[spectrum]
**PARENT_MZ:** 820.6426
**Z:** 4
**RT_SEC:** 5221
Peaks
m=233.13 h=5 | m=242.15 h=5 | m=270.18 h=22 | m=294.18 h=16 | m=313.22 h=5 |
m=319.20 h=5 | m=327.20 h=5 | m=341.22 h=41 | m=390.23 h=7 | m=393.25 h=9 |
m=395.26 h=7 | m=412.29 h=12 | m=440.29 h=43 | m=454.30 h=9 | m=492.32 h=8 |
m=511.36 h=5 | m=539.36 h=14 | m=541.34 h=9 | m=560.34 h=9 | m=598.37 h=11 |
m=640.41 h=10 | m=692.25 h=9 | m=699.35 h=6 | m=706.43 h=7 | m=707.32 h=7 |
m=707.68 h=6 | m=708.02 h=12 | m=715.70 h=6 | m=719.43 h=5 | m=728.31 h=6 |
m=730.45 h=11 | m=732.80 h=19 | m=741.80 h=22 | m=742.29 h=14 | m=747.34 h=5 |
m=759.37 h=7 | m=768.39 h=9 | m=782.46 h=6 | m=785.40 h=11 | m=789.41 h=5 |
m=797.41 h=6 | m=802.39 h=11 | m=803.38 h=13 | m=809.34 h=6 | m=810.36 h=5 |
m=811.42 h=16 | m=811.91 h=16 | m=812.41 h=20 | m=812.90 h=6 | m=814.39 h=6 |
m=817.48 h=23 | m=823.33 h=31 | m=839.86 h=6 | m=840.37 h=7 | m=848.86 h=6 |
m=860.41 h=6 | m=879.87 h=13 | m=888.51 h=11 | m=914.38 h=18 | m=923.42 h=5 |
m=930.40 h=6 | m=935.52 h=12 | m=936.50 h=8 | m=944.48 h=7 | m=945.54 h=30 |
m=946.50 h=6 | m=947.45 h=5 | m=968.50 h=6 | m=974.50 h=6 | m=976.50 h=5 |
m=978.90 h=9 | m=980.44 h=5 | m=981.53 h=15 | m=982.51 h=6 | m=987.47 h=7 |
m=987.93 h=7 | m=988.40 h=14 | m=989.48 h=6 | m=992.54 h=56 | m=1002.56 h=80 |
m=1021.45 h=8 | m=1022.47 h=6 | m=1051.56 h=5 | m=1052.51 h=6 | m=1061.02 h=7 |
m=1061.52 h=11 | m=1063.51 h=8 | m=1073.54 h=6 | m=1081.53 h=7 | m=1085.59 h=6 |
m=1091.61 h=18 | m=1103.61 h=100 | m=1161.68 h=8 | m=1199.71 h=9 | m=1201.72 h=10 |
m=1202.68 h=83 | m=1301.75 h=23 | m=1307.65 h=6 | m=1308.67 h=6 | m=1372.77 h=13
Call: LTPPVQEEM[Oxidation]GHC[Carbamidomethyl]DSVYLSEVGDTQVVVFK
Match probability: 0.90
Modifications: oxidation on M9 and carbamidomethylation on C12 | Chemical formula: C143H223N35O49S2 | Precursor error: -1.9 ppm | Share of listed intensity explained: 12% | Cleavages seen: 10 of 28 | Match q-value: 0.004 | Precursor neutral mass: 3278.541 Da
Matched peaks:
y2 +FK: 294.18
y3 +V: 393.25
y4 +V: 492.32
y6 +QV: 719.43
y8 +DT: 935.52
y9 +G: 992.54
y10 +V: 1091.61
y27+++: 1022.47
b15++: 848.86
b16++ +Y: 930.40
b15-H2O++: 839.86
b15-NH3++: 840.37
b18-H2O++: 1021.45
Probably mixed in: GLVAVVTGGASGLGLATAK, charge 2, m/z 821.48; its peaks: b3 270.18, y3 319.20, b4 341.22, y4 390.23, b5 440.29, b6 539.36, y6 560.34, b7 640.41, y9 817.48, y10 888.51, y11 945.54, y12 1002.56, y13 1103.61, y14 1202.68, y16 1372.77

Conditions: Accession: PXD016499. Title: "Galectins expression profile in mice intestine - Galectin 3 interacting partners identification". Sample origin: Mus musculus. Recorded for this sample: strain: C57BL/6; material: jejunum enterocytes. The peptides result from digestion with trypsin. These are HCD spectra.